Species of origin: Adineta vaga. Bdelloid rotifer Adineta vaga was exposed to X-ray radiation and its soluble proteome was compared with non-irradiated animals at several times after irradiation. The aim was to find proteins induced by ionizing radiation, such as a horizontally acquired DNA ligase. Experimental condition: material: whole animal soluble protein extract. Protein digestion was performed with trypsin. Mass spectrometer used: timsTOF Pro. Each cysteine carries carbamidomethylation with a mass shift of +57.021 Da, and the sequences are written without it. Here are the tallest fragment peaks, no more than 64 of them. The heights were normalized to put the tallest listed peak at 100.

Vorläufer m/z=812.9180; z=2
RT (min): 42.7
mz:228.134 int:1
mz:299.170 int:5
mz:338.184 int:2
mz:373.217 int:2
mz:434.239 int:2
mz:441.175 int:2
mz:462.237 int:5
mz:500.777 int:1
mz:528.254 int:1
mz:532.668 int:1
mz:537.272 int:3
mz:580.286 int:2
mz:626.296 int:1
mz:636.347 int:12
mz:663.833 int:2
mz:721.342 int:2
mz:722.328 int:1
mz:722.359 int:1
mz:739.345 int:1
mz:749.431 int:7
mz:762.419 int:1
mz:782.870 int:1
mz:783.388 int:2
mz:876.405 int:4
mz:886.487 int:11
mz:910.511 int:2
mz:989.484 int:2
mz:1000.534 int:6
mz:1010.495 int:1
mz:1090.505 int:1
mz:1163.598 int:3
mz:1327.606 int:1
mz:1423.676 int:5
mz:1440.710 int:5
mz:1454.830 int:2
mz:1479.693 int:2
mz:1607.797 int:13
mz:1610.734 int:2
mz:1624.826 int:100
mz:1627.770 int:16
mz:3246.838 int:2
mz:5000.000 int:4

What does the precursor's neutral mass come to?
1623.821 Da; that is (m/z − 1.00728) times 2.

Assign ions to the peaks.
b3 299.17
y2 338.18
a4 434.24
int. NYY 441.18
b4 462.24
y8(2+) 500.78
int. YNHI 528.25
y4 537.27
y5 636.35
y10(2+) 663.83
b6-H2O 721.34
b6-NH3 722.33
b6 739.35
y6 749.43
b7 876.41
y7 886.49
b8 989.48
y8 1000.53
y9 1163.60
y11-NH3 1423.68
y11 1440.71
precursor 1624.83

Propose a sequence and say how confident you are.
ALNYYNHIVQAYR
How sure: almost certain, 99%

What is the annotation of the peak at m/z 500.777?
m/z 500.777 is assigned as y8(2+), that is, the last 8 residues (NHIVQAYR), charge 2+.

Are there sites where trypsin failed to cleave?
Count: 0.

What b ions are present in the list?
b3, b4, b6, b7 and b8.